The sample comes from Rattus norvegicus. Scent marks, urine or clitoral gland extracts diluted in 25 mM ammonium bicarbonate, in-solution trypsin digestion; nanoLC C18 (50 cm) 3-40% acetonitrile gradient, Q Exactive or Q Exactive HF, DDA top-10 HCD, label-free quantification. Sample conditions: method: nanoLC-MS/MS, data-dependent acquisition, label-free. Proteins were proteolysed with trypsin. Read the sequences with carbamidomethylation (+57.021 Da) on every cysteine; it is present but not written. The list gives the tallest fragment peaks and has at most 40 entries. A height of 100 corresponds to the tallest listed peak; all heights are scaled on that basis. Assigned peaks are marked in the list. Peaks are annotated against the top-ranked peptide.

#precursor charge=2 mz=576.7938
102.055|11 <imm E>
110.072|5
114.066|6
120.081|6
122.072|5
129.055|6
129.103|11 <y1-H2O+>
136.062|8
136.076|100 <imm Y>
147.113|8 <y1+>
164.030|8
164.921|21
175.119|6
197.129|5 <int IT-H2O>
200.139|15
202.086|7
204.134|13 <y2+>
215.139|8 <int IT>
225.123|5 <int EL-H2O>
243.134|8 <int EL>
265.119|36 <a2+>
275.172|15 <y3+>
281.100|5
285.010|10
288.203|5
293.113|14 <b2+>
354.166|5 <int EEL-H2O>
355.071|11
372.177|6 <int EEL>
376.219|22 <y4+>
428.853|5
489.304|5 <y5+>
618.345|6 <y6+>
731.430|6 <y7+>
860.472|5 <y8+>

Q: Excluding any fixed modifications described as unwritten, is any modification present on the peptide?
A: Yes. To report: deamidation on Q5.

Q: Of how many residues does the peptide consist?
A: Its length is 10 residues.

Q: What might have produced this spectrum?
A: YEELQ(deam)ITAGK
Est. probability: 0.99
Other contenders: none

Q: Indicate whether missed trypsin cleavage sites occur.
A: Count: 0.

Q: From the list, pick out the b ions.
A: b2.

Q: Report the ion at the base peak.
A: The signal at m/z 136.076 is annotated imm Y: the immonium ion of tyrosine.

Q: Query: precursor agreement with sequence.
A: A theoretical m/z of 576.7928 puts the error at +1.8 ppm.